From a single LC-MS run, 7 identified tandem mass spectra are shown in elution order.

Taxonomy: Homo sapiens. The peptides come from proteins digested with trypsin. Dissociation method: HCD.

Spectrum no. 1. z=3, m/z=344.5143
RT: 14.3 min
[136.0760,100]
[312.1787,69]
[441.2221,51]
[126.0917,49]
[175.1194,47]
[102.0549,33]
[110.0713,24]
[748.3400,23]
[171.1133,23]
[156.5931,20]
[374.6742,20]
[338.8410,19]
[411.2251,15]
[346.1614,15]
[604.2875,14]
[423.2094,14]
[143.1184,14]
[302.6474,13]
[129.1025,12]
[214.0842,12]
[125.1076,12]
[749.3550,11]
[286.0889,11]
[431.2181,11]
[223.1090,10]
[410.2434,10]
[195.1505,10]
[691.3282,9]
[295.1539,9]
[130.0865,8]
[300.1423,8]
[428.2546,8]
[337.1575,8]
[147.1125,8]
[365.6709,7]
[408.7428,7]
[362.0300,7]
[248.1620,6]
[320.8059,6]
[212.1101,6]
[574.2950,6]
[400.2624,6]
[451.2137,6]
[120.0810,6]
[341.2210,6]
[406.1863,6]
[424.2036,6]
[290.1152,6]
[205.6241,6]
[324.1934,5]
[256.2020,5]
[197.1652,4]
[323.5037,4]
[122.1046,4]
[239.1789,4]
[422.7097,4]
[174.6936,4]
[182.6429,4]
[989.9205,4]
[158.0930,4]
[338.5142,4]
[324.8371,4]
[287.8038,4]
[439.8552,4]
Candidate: [Acetyl]-KLGSYEHR (prob. 99%)
Modified residues: acetylation on the N-terminus | Formula: C45H70N14O14 | Organism: Homo sapiens | Residues the ladder does not order: none
Fragment annotation: immonium E 102.0549, immonium H 110.0713, immonium Y 136.0760, a1 143.1184, y2++ 156.5931, y1-NH3 158.0930, b1 171.1133, y1 175.1194, b4-H2O++ 205.6241, y3-H2O++ 212.1101, a2 256.2020, y2-NH3 295.1539, y4++ 302.6474, y2 312.1787, b3-NH3 324.1934, y5-H2O++ 337.1575, precursor-H2O+++ 338.5142, precursor-NH3+++ 338.8410, b3 341.2210, y5++ 346.1614, y6-H2O++ 365.6709, y6++ 374.6742, b4-H2O 410.2434, b4-NH3 411.2251, y3-H2O 423.2094, b4 428.2546, y7++ 431.2181, y3 441.2221, b5-NH3 574.2950, y4 604.2875, y6 748.3400

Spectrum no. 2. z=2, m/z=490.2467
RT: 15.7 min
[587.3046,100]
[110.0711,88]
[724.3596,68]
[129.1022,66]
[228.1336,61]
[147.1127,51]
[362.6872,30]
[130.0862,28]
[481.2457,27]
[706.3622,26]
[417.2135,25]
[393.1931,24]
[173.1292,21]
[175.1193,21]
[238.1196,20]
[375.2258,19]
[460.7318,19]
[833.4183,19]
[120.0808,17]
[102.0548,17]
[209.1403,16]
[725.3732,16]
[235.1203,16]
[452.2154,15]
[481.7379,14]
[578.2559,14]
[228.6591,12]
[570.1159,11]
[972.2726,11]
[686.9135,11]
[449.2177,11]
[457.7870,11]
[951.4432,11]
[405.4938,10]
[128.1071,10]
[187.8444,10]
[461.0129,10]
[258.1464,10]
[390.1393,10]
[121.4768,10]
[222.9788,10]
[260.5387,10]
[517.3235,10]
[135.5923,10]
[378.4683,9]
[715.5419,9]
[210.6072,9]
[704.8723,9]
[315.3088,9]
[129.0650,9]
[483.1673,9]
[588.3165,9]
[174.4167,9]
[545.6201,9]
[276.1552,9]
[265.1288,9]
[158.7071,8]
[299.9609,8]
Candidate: [Acetyl]-NVHPDVEK (prob. 99%)
Modified residues: acetylation on the N-terminus | Formula: C42H66N12O15 | Organism: Homo sapiens | Residues the ladder does not order: N1-V2, P4-D5
Fragment annotation: immonium E 102.0548, immonium H 110.0711, a1 129.0650, y1-H2O 129.1022, y1-NH3 130.0862, y1 147.1127, a2 228.1336, int HP 235.1203, b2-H2O 238.1196, y2-H2O 258.1464, y2 276.1552, y6++ 362.6872, y3 375.2258, b3 393.1931, int VHPD 449.2177, precursor-H2O++ 481.2457, precursor-NH3++ 481.7379, y5 587.3046, y6-H2O 706.3622, y6 724.3596

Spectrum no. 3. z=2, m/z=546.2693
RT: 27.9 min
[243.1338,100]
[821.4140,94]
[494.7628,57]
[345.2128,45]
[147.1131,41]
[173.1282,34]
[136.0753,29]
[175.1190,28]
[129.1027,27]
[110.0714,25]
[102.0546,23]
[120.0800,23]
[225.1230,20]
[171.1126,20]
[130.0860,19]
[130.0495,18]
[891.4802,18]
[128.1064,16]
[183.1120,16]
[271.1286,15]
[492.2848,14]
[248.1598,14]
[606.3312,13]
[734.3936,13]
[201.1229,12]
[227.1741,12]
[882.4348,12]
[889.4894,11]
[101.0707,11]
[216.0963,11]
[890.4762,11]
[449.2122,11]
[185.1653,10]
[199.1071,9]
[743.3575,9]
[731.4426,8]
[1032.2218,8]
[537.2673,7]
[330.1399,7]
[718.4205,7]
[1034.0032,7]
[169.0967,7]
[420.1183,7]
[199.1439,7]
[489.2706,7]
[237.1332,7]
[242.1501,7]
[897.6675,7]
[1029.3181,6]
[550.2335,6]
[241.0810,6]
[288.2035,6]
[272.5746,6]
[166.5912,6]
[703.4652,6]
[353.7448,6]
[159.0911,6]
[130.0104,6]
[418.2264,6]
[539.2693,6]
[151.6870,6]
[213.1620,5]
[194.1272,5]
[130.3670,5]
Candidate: [Acetyl]-DLSQNFPTK (prob. 99%)
Modified residues: acetylation on the N-terminus | Formula: C48H74N12O17 | Organism: Homo sapiens | Residues the ladder does not order: D1-L2
Fragment annotation: immonium Q 101.0707, immonium F 120.0800, y1-H2O 129.1027, a1 130.0495, y1-NH3 130.0860, y1 147.1131, int PT-CO 171.1126, int LS-CO 173.1282, int LS-H2O 183.1120, int PT 199.1071, int LS 201.1229, int SQ 216.0963, a2 243.1338, y2 248.1598, b2 271.1286, int SQN 330.1399, y3 345.2128, y4 492.2848, precursor-H2O++ 537.2673, y5 606.3312, y6 734.3936, y7 821.4140

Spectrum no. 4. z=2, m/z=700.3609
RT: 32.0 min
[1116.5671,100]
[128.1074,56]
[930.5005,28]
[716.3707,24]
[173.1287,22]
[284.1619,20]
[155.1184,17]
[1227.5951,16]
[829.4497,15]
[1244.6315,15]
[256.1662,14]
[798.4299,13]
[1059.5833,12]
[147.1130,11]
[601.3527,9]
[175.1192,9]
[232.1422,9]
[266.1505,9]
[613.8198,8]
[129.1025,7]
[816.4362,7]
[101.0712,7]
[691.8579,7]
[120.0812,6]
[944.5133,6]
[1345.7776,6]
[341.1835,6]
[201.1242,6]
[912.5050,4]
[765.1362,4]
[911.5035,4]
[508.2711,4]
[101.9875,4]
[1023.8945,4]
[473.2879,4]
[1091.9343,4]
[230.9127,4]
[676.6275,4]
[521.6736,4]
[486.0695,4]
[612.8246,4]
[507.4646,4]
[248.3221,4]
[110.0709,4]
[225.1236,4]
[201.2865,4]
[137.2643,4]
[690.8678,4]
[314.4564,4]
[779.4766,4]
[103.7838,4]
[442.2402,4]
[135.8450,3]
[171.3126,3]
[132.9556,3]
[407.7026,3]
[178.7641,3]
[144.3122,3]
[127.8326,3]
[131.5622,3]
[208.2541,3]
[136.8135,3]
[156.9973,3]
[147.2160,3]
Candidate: [Acetyl]-LQGETLDQQLGR (prob. 99%)
Modified residues: acetylation on the N-terminus | Formula: C58H98N18O22 | Organism: Homo sapiens | Residues the ladder does not order: Q9-L10
Fragment annotation: immonium Q 101.0712, a1 128.1074, y1 175.1192, y2 232.1422, a2 256.1662, b2-H2O 266.1505, b2 284.1619, b3 341.1835, y4 473.2879, y5 601.3527, y11-H2O++ 613.8198, precursor-NH3++ 691.8579, y6 716.3707, y7 829.4497, y8-H2O 912.5050, y8 930.5005, y10 1116.5671, y11-NH3 1227.5951, y11 1244.6315

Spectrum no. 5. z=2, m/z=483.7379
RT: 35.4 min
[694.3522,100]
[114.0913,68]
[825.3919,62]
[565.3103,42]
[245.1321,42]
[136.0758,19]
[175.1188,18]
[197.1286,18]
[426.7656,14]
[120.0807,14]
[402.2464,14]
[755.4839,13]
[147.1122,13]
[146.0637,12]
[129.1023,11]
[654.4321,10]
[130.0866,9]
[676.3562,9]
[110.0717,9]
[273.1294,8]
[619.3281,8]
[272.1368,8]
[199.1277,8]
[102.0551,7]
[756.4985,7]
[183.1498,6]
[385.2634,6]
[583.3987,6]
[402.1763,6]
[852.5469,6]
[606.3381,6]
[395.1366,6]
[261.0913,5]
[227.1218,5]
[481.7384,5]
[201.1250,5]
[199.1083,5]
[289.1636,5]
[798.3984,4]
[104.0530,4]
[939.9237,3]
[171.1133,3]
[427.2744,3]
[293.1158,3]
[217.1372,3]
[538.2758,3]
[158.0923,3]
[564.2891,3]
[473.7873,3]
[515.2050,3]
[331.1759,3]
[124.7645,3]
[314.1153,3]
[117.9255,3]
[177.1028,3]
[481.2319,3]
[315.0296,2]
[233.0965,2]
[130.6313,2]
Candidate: [Acetyl]-VMEYINR (prob. 99%)
Modified residues: acetylation on the N-terminus | Formula: C42H67N11O13S | Organism: Homo sapiens | Residues the ladder does not order: none
Fragment annotation: immonium E 102.0551, immonium M 104.0530, a1 114.0913, immonium Y 136.0758, y1-NH3 158.0923, y1 175.1188, int ME-CO 233.0965, a2 245.1321, int ME 261.0913, y2-NH3 272.1368, b2 273.1294, y2 289.1636, int EY 293.1158, b3 402.1763, y3 402.2464, y4 565.3103, y5 694.3522, y6 825.3919

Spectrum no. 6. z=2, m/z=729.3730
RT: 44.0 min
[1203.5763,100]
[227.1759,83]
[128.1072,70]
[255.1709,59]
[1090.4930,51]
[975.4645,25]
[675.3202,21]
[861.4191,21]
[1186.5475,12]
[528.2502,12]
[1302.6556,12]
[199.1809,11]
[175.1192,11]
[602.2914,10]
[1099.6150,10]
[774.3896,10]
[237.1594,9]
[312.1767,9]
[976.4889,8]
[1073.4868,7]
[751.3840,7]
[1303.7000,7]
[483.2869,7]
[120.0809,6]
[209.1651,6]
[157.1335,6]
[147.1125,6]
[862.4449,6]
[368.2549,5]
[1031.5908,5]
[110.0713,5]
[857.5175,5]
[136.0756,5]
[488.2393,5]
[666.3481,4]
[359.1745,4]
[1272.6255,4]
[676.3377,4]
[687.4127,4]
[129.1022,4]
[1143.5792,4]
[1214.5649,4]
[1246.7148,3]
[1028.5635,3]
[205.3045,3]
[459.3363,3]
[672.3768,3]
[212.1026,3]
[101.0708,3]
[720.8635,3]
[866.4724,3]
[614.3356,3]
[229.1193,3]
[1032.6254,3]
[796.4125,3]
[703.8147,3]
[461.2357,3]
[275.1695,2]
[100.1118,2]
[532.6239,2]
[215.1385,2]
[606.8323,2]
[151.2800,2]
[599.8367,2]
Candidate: [Acetyl]-IVLDNSVFSEHR (prob. 99%)
Modified residues: acetylation on the N-terminus | Formula: C64H100N18O21 | Residues the ladder does not order: S9-E10
Fragment annotation: immonium H 110.0713, immonium F 120.0809, a1 128.1072, y1 175.1192, a2 227.1759, int LD 229.1193, b2-H2O 237.1594, b2 255.1709, y2 312.1767, b3 368.2549, b4 483.2869, y8++ 488.2393, y4 528.2502, y10++ 602.2914, b6-H2O 666.3481, y5 675.3202, precursor-NH3++ 720.8635, y6 774.3896, y7 861.4191, y8 975.4645, y9 1090.4930, y10-NH3 1186.5475, y10 1203.5763, y11 1302.6556

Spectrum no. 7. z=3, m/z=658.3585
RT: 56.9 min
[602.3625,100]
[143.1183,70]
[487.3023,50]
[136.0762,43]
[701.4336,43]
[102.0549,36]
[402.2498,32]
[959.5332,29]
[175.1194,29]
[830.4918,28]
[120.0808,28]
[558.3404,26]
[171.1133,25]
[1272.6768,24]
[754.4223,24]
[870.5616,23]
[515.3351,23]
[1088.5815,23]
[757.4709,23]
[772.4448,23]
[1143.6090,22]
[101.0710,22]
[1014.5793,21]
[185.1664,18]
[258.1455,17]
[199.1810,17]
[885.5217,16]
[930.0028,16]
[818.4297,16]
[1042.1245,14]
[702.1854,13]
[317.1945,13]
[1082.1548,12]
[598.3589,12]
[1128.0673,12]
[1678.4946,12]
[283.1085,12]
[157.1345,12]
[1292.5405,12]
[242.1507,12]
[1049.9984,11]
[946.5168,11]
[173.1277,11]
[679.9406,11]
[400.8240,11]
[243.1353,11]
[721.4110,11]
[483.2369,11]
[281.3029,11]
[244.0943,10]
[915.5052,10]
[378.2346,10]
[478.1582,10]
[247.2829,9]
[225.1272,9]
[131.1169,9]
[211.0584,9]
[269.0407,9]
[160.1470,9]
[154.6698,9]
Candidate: [Acetyl]-KNSLISSLEEEVSILNR (prob. 99%)
Modified residues: acetylation on the N-terminus | Formula: C84H145N23O31 | Organism: Homo sapiens | Residues the ladder does not order: N2-L4, S6-E9, L15-N16
Fragment annotation: immonium E 102.0549, a1 143.1183, b1 171.1133, y1 175.1194, b4++ 243.1353, y3 402.2498, y4 515.3351, b5 598.3589, y5 602.3625, y6 701.4336, b7-H2O 754.4223, y8 959.5332, b10 1143.6090